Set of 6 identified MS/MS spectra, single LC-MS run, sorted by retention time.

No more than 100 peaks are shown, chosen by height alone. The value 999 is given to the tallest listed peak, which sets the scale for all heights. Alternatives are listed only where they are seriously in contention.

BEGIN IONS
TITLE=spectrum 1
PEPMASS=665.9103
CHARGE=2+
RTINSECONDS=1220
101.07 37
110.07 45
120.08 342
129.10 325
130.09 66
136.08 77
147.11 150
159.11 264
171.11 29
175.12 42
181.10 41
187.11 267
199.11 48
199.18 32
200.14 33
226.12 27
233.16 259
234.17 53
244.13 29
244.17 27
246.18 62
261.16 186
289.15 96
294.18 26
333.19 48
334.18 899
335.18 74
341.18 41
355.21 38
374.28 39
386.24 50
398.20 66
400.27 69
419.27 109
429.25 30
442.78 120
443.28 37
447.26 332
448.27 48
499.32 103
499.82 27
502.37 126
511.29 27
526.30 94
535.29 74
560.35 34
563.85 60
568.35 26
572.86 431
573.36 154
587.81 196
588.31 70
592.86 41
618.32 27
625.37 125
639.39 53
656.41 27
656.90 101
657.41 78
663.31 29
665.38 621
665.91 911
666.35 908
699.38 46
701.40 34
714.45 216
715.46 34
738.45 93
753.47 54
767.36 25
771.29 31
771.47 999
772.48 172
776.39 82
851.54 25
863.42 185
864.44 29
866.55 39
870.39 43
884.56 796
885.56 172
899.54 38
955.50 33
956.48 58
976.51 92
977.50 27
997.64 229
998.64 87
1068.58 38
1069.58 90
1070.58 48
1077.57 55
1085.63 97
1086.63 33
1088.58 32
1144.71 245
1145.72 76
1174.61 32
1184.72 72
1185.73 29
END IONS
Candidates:
1. SVFIIGPDKKVK (secure, 99%)
Modifications: none | Calculated mass: 1329.8020 Da | Backbone bonds with an ion: 9 of 11 | Species: Cellulophaga lytica | Precursor neutral mass: 1329.806 Da | Stretches of unproven order: S1-V2, P7-D8
Peak identities: 120.08: F immonium; 129.10: y_1-H2O; 130.09: y_1-NH3; 147.11: y_1; 159.11: a_2; 171.11: int(IG); 187.11: b_2; 233.16: int(FI-CO); 234.17: int(FI-CO) isotope; 244.13: int(DK); 246.18: y_2; 261.16: int(FI); 334.18: b_3; 335.18: b_3 isotope; 341.18: int(PDK); 374.28: y_3; 386.24: y_7++; 398.20: int(GPDK); 419.27: a_4; 429.25: b_4-H2O; 442.78: y_8++; 443.28: y_8++ isotope; 447.26: b_4; 448.27: b_4 isotope; 499.32: y_9++; 502.37: y_4; 560.35: b_5; 563.85: y_10-H2O++; 568.35: int(PDKKV); 572.86: y_10++; 573.36: y_10++ isotope; 592.86: b_11++; 656.90: precursor-H2O++; 657.41: precursor-H2O++ isotope; 665.91: precursor++; 714.45: y_6; 715.46: y_6 isotope; 753.47: y_7-H2O; 771.47: y_7; 772.48: y_7 isotope; 866.55: y_8-H2O; 884.56: y_8; 885.56: y_8 isotope; 997.64: y_9; 998.64: y_9 isotope; 1085.63: b_10; 1086.63: b_10 isotope; 1144.71: y_10; 1145.72: y_10 isotope; 1184.72: b_11; 1185.73: b_11 isotope

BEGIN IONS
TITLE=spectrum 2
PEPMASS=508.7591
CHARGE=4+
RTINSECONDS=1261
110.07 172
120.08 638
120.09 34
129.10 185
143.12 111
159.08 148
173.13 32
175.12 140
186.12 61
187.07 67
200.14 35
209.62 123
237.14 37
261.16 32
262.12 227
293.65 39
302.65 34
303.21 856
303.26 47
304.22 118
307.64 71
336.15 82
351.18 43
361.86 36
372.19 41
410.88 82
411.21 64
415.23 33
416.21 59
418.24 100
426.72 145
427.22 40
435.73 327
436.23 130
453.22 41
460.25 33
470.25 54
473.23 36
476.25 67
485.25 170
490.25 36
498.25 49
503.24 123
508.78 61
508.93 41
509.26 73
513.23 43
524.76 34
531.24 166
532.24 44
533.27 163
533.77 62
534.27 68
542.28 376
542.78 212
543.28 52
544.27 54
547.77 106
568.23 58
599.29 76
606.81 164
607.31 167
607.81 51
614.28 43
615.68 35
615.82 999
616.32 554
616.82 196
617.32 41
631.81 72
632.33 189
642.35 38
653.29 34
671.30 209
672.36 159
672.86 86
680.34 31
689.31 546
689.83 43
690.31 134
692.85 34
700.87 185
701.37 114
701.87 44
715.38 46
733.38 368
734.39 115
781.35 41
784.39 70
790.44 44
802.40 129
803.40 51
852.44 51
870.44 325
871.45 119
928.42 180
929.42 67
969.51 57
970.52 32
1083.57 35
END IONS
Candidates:
1. DAKTDTGLFNVHTVDDKR (secure, 99%)
Modifications: none | Calculated mass: 2031.0021 Da | Backbone bonds with an ion: 15 of 17 | Species: Cellulophaga lytica | Precursor neutral mass: 2031.007 Da | Stretches of unproven order: D1-A2, K3-T4
Peak identities: 110.07: H immonium; 120.08: F immonium; 159.08: a_2; 175.12: y_1; 187.07: b_2; 200.14: int(AK); 209.62: y_3++; 237.14: int(VH); 261.16: int(LF); 262.12: int(FN); 303.21: y_2; 304.22: y_2 isotope; 307.64: b_6-H2O++; 336.15: b_7-H2O++; 351.18: int(NVH); 361.86: y_9+++; 410.88: y_10+++; 411.21: y_10+++ isotope; 416.21: b_4; 418.24: y_3; 426.72: y_7-H2O++; 427.22: y_7-H2O++ isotope; 435.73: y_7++; 436.23: y_7++ isotope; 476.25: y_8-H2O++; 485.25: y_8++; 498.25: int(FNVH); 503.24: a_5; 513.23: b_5-H2O; 531.24: b_5; 532.24: b_5 isotope; 533.27: y_4; 534.27: y_4 isotope; 542.28: y_9++; 542.78: y_9++ isotope; 543.28: y_9++ 2nd isotope; 606.81: y_10-H2O++; 607.31: y_10-NH3++; 607.81: y_10-NH3++ isotope; 614.28: b_6-H2O; 615.82: y_10++; 616.32: y_10++ isotope; 616.82: y_10++ 2nd isotope; 617.32: y_10++ 3rd isotope; 632.33: y_5; 671.30: b_7-H2O; 672.36: y_11++; 672.86: y_11++ isotope; 689.31: b_7; 690.31: b_7 isotope; 700.87: y_12++; 701.37: y_12++ isotope; 701.87: y_12++ 2nd isotope; 715.38: y_6-H2O; 733.38: y_6; 784.39: b_8-H2O; 802.40: b_8; 803.40: b_8 isotope; 852.44: y_7-H2O; 870.44: y_7; 871.45: y_7 isotope; 969.51: y_8; 970.52: y_8 isotope; 1083.57: y_9

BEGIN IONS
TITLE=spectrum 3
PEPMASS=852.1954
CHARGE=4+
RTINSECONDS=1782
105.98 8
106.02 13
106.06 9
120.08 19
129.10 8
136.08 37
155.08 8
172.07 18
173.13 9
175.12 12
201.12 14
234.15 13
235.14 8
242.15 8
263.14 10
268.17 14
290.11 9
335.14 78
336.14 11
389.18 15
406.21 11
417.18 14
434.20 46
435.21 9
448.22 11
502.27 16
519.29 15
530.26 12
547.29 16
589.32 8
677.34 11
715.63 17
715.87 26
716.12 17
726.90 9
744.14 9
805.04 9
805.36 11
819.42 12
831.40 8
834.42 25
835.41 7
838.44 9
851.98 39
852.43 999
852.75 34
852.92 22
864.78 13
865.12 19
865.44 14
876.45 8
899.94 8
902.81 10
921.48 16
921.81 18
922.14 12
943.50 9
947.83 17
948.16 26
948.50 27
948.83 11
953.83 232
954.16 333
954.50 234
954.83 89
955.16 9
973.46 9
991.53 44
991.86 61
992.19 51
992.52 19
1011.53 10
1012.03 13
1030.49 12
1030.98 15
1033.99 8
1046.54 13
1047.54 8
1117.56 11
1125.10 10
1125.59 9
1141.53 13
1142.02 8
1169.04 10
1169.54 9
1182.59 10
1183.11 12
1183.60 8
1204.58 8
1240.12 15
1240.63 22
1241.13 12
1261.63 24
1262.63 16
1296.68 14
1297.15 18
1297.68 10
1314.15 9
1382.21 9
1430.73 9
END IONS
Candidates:
1. GNYVLPGIIDDQVHFREPGLTHKGNIATESK (secure, 99%)
Modifications: none | Calculated mass: 3404.7477 Da | Backbone bonds with an ion: 12 of 30 | Species: Cellulophaga lytica | Precursor neutral mass: 3404.752 Da | Stretches of unproven order: G1-N2, G7-I8, Q12-V13, H14-E17, P18-K23, G24-E29, S30-K31
Peak identities: 120.08: F immonium; 129.10: y_1-H2O; 136.08: Y immonium; 155.08: int(PG); 172.07: b_2; 234.15: y_2; 235.14: int(YV-CO); 263.14: int(YV); 268.17: int(LPG); 335.14: b_3; 336.14: b_3 isotope; 406.21: a_4; 417.18: b_4-NH3; 434.20: b_4; 435.21: b_4 isotope; 530.26: b_5-NH3; 547.29: b_5; 726.90: y_14++; 819.42: y_8; 864.78: y_23+++; 865.12: y_23+++ isotope; 921.48: y_25+++; 921.81: y_25+++ isotope; 922.14: y_25+++ 2nd isotope; 953.83: y_26+++; 954.16: y_26+++ isotope; 954.50: y_26+++ 2nd isotope; 954.83: y_26+++ 3rd isotope; 991.53: y_27+++; 991.86: y_27+++ isotope; 992.19: y_27+++ 2nd isotope; 992.52: y_27+++ 3rd isotope; 1011.53: y_18++; 1012.03: y_18++ isotope; 1125.10: y_20++; 1125.59: y_20++ isotope; 1240.12: y_22++; 1240.63: y_22++ isotope; 1241.13: y_22++ 2nd isotope

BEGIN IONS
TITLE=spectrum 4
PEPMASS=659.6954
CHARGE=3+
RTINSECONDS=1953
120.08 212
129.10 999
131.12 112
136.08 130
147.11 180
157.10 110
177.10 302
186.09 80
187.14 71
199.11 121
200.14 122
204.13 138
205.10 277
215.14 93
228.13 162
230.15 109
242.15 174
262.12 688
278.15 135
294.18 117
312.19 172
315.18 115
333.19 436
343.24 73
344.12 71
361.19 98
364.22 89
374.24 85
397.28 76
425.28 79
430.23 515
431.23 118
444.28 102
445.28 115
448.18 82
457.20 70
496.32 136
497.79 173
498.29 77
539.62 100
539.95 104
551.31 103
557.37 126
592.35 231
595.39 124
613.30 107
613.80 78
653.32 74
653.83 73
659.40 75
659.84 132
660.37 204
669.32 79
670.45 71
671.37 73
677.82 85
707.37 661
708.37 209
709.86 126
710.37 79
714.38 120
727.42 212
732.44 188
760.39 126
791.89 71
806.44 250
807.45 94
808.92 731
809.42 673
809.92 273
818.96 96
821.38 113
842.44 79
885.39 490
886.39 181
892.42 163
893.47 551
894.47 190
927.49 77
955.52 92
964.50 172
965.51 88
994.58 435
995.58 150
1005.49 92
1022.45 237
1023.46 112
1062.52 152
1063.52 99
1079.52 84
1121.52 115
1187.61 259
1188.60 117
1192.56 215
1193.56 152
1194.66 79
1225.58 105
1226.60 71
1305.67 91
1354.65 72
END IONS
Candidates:
1. TKLTILNNDASVDFANIK (secure, 99%)
Modifications: none | Calculated mass: 1976.0579 Da | Backbone bonds with an ion: 13 of 17 | Species: Cellulophaga lytica | Precursor neutral mass: 1976.064 Da | Stretches of unproven order: T1-K2, N7-D9, N16-I17
Peak identities: 120.08: F immonium; 129.10: y_1-H2O; 147.11: y_1; 230.15: b_2; 343.24: b_3; 344.12: int(NND); 374.24: y_3; 444.28: b_4; 445.28: y_4; 448.18: int(DFAN); 457.20: int(LNND); 557.37: b_5; 592.35: y_5; 670.45: b_6; 707.37: y_6; 708.37: y_6 isotope; 806.44: y_7; 807.45: y_7 isotope; 808.92: y_15-H2O++; 809.42: y_15-H2O++ isotope; 809.92: y_15-H2O++ 2nd isotope; 893.47: y_8; 894.47: y_8 isotope; 964.50: y_9; 965.51: y_9 isotope; 1062.52: y_10-NH3; 1063.52: y_10-NH3 isotope
Apparently also in the isolation window: GFGVPTLIAVHPENDPEGK [z=3] - 204.13: y_2; 205.10: b_2; 262.12: b_3; 361.19: b_4; 430.23: y_4; 885.39: y_8; 1022.45: y_9; 1121.52: y_10; 1192.56: y_11

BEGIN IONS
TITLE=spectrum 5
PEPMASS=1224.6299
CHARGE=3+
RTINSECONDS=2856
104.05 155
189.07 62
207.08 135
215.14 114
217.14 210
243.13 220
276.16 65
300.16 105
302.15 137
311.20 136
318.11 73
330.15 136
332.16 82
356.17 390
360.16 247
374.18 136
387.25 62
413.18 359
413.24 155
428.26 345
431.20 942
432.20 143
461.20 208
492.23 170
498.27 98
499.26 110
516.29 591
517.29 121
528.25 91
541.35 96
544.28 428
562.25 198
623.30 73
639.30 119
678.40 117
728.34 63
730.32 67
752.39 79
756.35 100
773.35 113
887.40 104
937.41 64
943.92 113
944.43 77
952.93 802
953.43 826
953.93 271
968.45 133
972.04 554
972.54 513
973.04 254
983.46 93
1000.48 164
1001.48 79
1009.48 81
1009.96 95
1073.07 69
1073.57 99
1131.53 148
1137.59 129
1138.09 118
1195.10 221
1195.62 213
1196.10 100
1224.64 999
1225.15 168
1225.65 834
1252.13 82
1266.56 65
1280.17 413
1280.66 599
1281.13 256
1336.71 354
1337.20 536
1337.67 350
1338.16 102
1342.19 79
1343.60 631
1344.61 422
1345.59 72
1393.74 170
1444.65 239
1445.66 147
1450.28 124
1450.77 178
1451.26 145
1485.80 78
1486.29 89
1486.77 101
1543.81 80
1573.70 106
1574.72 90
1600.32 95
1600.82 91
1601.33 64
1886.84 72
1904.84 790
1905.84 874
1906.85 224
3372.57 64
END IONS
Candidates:
1. MIDIDNANILGLDESDPNGADDIIVKELHLPVGR (secure, 99%)
Modifications: none | Calculated mass: 3670.8512 Da | Backbone bonds with an ion: 14 of 33 | Species: Cellulophaga lytica | Precursor neutral mass: 3670.868 Da | Stretches of unproven order: M1-D3, D5-N6, G11-L12, S15-D16, P17-L28, P31-R34
Peak identities: 104.05: M immonium; 217.14: a_2; 332.16: a_3; 360.16: b_3; 428.26: y_4; 541.35: y_5; 678.40: y_6; 773.35: b_7; 887.40: b_8; 972.04: y_18++; 972.54: y_18++ isotope; 973.04: y_18++ 2nd isotope; 983.46: b_9-NH3; 1000.48: b_9; 1001.48: b_9 isotope; 1073.07: y_20++; 1073.57: y_20++ isotope; 1137.59: y_21++; 1138.09: y_21++ isotope; 1195.10: y_22++; 1280.17: y_24++; 1280.66: y_24++ isotope; 1336.71: y_25++; 1337.20: y_25++ isotope; 1450.28: y_27++; 1450.77: y_27++ isotope; 1485.80: y_28++; 1486.29: y_28++ isotope; 1600.32: y_30++; 1600.82: y_30++ isotope; 1601.33: y_30++ 2nd isotope
Apparently also in the isolation window: ELMGIPSFETPDYSELFSEEK [z=2] - 243.13: b_2; 276.16: y_2; 374.18: b_3; 431.20: b_4; 492.23: y_4; 544.28: b_5; 639.30: y_5; 752.39: y_6; 1131.53: y_9; 1343.60: y_11; 1444.65: y_12; 1573.70: y_13; 1904.84: y_16

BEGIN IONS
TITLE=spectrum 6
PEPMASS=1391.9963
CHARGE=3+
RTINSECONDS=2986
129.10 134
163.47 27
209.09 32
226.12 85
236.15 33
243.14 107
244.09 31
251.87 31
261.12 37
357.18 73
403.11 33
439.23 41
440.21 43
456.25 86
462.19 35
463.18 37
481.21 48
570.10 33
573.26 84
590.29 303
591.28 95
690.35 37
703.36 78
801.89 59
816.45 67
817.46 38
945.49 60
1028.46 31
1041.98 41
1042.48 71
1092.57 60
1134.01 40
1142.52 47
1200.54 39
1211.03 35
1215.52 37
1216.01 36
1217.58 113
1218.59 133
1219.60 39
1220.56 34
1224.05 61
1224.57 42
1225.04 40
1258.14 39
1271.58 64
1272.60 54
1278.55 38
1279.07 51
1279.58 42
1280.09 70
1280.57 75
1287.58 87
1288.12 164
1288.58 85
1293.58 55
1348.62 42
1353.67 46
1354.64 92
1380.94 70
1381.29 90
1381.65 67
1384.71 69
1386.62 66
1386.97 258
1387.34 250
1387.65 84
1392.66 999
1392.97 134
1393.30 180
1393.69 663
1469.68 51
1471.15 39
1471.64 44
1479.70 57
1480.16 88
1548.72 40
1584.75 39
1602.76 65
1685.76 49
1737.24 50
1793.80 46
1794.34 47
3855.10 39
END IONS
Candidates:
1. NKNVFSVQYHPEASPGPNDSNYLFDNFFELIKNSQN (probable, 90%)
Modifications: none | Calculated mass: 4172.9504 Da | Backbone bonds with an ion: 13 of 35 | Species: Cellulophaga lytica | Precursor neutral mass: 4172.967 Da | Stretches of unproven order: N1-K2, F5-S6, V7-H10, P11-D25, N26-F27, N33-S34, Q35-N36
Peak identities: 226.12: b_2-NH3; 243.14: b_2; 244.09: y_2-NH3; 261.12: y_2; 357.18: b_3; 439.23: b_4-NH3; 456.25: b_4; 462.19: y_4; 573.26: y_5-NH3; 590.29: y_5; 690.35: b_6; 703.36: y_6; 816.45: y_7; 817.46: y_7 isotope; 945.49: y_8; 1092.57: y_9; 1217.58: b_10; 1218.59: b_10 isotope; 1219.60: b_10 2nd isotope; 1271.58: b_23-NH3++; 1353.67: y_11; 1584.75: b_14-NH3

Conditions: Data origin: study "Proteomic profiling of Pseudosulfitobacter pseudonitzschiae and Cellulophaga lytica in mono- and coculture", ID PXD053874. Species listed for the study: Cellulophaga lytica and Pseudosulfitobacter pseudonitzschiae. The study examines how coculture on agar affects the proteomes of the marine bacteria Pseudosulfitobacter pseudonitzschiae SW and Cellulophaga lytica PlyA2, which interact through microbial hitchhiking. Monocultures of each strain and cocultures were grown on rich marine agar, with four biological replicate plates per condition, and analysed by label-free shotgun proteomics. Protein cleavage by trypsin. Instrument: Orbitrap Exploris 480, HCD.